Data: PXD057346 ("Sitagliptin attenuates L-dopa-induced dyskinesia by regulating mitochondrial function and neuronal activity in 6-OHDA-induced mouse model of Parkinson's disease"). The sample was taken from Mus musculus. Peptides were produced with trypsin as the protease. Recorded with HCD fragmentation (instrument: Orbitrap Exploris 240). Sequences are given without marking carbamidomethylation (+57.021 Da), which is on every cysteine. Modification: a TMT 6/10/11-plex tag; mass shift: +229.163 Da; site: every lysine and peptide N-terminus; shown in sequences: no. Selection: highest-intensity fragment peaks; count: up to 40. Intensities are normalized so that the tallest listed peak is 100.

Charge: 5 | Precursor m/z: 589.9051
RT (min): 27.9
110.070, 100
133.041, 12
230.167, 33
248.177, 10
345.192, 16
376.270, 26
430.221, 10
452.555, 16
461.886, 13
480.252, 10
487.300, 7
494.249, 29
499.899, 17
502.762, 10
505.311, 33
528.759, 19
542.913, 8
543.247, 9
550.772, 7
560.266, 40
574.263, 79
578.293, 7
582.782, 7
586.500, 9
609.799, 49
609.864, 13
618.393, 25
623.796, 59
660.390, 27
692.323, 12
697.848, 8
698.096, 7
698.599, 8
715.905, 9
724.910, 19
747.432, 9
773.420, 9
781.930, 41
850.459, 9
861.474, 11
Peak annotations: 110.07 [immonium H] | 133.04 [immonium C(cam)] | 230.17 [tag ion] | 345.19 [b1+] | 376.27 [y1+] | 430.22 [b5++] | 461.89 [b9+++] | 487.30 [y2-H2O+] | 494.25 [b6++] | 499.90 [b10+++] | 505.31 [y2+] | 542.91 [b11+++] | 543.25 [b11+++ isotope] | 574.26 [b7++] | 586.50 [parent-NH3^5] | 609.86 [y6++] | 618.39 [y3+] | 623.80 [b8++] | 660.39 [y7++] | 692.32 [b9++] | 715.91 [y8-H2O++] | 724.91 [y8++] | 747.43 [y4+] | 773.42 [y9-NH3++] | 781.93 [y9++] | 850.46 [y10++] | 861.47 [y5+]
Top hit: N[Deamidated]RTQEQCVHNETKNELEK
Assignment confidence: 0.99
Modified residues: deamidation on N1
Mass error: -13.2 ppm
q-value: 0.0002
Neutral mass: 2944.489 Da
Residues whose order the peaks leave open: R2-E5